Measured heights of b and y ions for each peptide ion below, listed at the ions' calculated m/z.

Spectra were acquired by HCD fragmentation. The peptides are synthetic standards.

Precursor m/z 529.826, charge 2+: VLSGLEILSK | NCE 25
147.113 [1] [y1]
213.160 [61] [b2]
234.145 [5] [y2]
300.192 [6] [b3]
347.229 [4] [y3]
351.723 [1] [y6^2]
357.213 [2] [b4]
380.234 [1] [y7^2]
423.750 [5] [y8^2]
460.313 [3] [y4]
470.297 [1] [b5]
480.292 [7] [y9^2]
589.356 [6] [y5]
599.340 [1] [b6]
702.440 [3] [y6]
712.424 [1] [b7]
759.461 [11] [y7]
825.508 [1] [b8]
846.493 [100] [y8]
912.540 [1] [b9]
959.577 [8] [y9]

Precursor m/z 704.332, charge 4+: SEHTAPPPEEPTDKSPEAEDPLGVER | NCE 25
175.119 [3] [y1]
217.082 [1] [b2]
287.171 [1] [y5^2]
304.162 [6] [y2]
312.143 [24] [b6^2]
335.698 [65] [y6^2]
354.141 [3] [b3]
360.669 [52] [b7^2]
393.211 [18] [y7^2]
403.230 [4] [y3]
409.196 [18] [b8^2]
455.188 [4] [b4]
457.733 [1] [y8^2]
460.251 [37] [y4]
473.717 [27] [b9^2]
493.251 [3] [y9^2]
526.226 [33] [b5]
535.246 [1] [b15^3]
538.238 [34] [b10^2]
573.336 [15] [y5]
580.620 [57] [y16^3]
586.765 [2] [b11^2]
606.299 [4] [y11^2]
610.611 [1] [b17^3]
623.278 [24] [b6]
623.634 [1] [y17^3]
634.290 [1] [b18^3]
637.288 [1] [b12^2]
649.815 [1] [y12^2]
670.388 [84] [y6]
677.304 [2] [b19^3]
694.802 [1] [b13^2]
698.999 [4] [y19^3]
713.862 [2] [y13^2]
715.647 [3] [b20^3]
720.331 [16] [b7]
731.350 [5] [y20^3]
747.998 [5] [b21^3]
758.849 [2] [b14^2]
763.701 [7] [y21^3]
771.376 [4] [y14^2]
785.415 [26] [y7]
802.365 [4] [b15^2]
804.699 [1] [b23^3]
817.384 [1] [b8]
821.900 [8] [y15^2]
850.892 [1] [b16^2]
870.426 [100] [y16^2]
914.458 [9] [y8]
915.413 [14] [b17^2]
934.947 [15] [y17^2]
946.427 [19] [b9]
950.932 [10] [b18^2]
985.495 [5] [y9]
999.469 [11] [y18^2]
1015.453 [7] [b19^2]
1047.995 [19] [y19^2]
1072.966 [26] [b20^2]
1075.469 [26] [b10]
1096.521 [1] [y20^2]
1206.546 [1] [b23^2]
1211.590 [5] [y11]
1298.622 [2] [y12]
1299.620 [1] [y24^2]
1388.596 [1] [b13]
1516.691 [1] [b14]

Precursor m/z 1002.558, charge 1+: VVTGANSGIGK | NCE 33
199.144 [18] [b2]
204.134 [42] [y2]
317.218 [18] [y3]
357.213 [12] [b4]
374.240 [61] [y4]
428.250 [25] [b5]
461.272 [100] [y5]
542.293 [14] [b6]
575.315 [65] [y6]
629.325 [18] [b7]
646.352 [27] [y7]
686.347 [41] [b8]
703.373 [54] [y8]
799.431 [21] [b9]
804.421 [95] [y9]
856.452 [6] [b10]
903.489 [18] [y10]

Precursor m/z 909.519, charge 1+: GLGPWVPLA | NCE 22
300.192 [5] [y3]
399.260 [3] [y4]
511.266 [3] [b5]
610.335 [100] [b6]
682.392 [3] [y6]
707.388 [2] [b7]
739.414 [3] [y7]
820.472 [6] [b8]

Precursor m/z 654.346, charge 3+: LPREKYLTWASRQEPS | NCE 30
106.050 [4] [y1]
203.103 [88] [y2]
211.144 [2] [b2]
367.245 [2] [b3]
394.227 [20] [b6^2]
450.769 [26] [b7^2]
480.730 [7] [y8^2]
496.288 [2] [b4]
501.293 [25] [b8^2]
594.332 [13] [b9^2]
624.383 [11] [b5]
629.851 [12] [b10^2]
703.337 [50] [y6]
751.417 [9] [b12^2]
774.374 [77] [y7]
787.446 [16] [b6]
815.447 [8] [b13^2]
879.968 [100] [b14^2]
900.530 [14] [b7]
924.474 [4] [y15^2]
960.453 [47] [y8]
1001.578 [8] [b8]
1061.501 [29] [y9]
1174.585 [4] [y10]

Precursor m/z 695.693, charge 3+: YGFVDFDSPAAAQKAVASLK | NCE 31
147.113 [21] [y1]
221.092 [62] [b2]
260.197 [8] [y2]
347.229 [12] [y3]
368.160 [86] [b3]
418.266 [12] [y4]
467.229 [11] [b4]
517.334 [6] [y5]
577.848 [57] [y12^2]
582.256 [12] [b5]
588.372 [9] [y6]
621.364 [53] [y13^2]
678.878 [35] [y14^2]
716.466 [7] [y7]
752.412 [53] [y15^2]
809.925 [100] [y16^2]
844.525 [7] [y8]
859.460 [44] [y17^2]
915.562 [16] [y9]
932.994 [9] [y18^2]
961.505 [23] [y19^2]
986.599 [10] [y10]
1057.636 [7] [y11]
1154.689 [27] [y12]